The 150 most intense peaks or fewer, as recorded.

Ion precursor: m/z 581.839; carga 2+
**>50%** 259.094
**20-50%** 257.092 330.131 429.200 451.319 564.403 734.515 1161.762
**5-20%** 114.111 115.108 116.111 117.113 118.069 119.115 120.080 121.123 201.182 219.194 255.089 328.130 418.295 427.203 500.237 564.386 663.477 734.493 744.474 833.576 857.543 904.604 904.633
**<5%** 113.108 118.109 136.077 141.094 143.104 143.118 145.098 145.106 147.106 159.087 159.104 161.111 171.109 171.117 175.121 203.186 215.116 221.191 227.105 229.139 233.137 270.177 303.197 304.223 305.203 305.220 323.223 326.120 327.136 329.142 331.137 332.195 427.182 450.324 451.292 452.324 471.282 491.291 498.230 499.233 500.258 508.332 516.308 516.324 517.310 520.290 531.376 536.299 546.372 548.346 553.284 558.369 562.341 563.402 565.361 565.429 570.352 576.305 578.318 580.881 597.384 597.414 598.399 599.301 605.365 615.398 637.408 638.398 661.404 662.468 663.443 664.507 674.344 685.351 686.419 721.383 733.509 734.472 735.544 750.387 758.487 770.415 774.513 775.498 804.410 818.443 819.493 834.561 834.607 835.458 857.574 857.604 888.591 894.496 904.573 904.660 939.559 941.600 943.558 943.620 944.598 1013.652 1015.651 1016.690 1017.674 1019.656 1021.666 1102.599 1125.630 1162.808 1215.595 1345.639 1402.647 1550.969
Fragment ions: 451.319 is y1 +K(+304.21), 564.403 is y2 +L, 663.477 is y3 +V, 734.515 is y4 +A, 833.576 is y5 +V, 330.131 is b3 +(+42.01)-ATD, 429.200 is b4 +V, 500.237 is b5 +A, 599.301 is b6 +V, 516.324 is y7-H2O^2, 113.108 is reporter ion, 114.111 is reporter ion, 115.108 is reporter ion, 116.111 is reporter ion, 117.113 is reporter ion, 118.109 is reporter ion, 119.115 is reporter ion, 121.123 is reporter ion, 331.137 is b3 iso1, 452.324 is y1 iso1
Plausible peptides:
  (+42.01)-ATDVAVLK(+304.21) (0.98)
Modified residues: acetylation on the N-terminus and an iTRAQ 8-plex tag on K8 | Theoretical neutral mass: 1161.6912 Da | Backbone bonds with an ion: 5 of 7 | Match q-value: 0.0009 | Residues whose order the peaks leave open: A1-D3

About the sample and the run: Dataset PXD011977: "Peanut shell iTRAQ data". The sample was obtained from Arachis hypogaea. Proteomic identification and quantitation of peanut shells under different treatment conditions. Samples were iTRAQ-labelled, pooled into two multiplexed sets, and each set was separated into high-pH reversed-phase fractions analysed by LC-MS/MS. Sample details: run type: fraction series; material: shell; extract: high-pH reversed-phase peptide fraction; itraq channels: mixed treatment conditions. The protease used was trypsin. Spectra were acquired on TripleTOF 5600.